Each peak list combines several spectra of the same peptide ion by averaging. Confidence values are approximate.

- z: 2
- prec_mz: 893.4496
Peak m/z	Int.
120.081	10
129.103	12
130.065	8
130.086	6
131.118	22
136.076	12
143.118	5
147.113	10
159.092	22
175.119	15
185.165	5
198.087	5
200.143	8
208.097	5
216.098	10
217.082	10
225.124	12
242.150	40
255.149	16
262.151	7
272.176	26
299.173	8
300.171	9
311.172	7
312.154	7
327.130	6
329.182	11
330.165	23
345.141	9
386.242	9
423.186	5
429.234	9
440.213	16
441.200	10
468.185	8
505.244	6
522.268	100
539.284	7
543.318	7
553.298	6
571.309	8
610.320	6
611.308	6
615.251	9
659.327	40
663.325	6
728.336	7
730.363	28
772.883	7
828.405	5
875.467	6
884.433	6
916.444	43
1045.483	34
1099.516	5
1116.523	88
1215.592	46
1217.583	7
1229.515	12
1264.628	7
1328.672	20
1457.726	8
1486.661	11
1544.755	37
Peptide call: IQSELVAEWAHPYSR
How sure: 99%
Molecular formula: C81H120N22O24
Explained intensity: 73%
Peak identities: 522.268 is y4; 1116.523 is y9; 1215.592 is y10; 916.444 is y7; 242.150 is b2; 659.327 is y5; 1544.755 is y13; 1045.483 is y8; 730.363 is y6; 330.165 is int SEL; 159.092 is imm W; 1328.672 is y11; 440.213 is b4-18; 175.119 is y1; 225.124 is b2-17; 136.076 is imm Y; 329.182 is b3; 216.098 is int QS; 441.200 is b4-17; 217.082 is int SE; 429.234 is int SELV; 345.141 is int QSE; 571.309 is b5; 1457.726 is y12; 312.154 is b3-17; 311.172 is b3-18; 1264.628 is b11; 262.151 is y2; 543.318 is a5; 772.883 is y13^2; 327.130 is int QSE-18; 553.298 is b5-18; 505.244 is y4-17; 198.087 is int QS-18

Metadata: Taxon: Escherichia coli. The spectra were recorded with HCD fragmentation.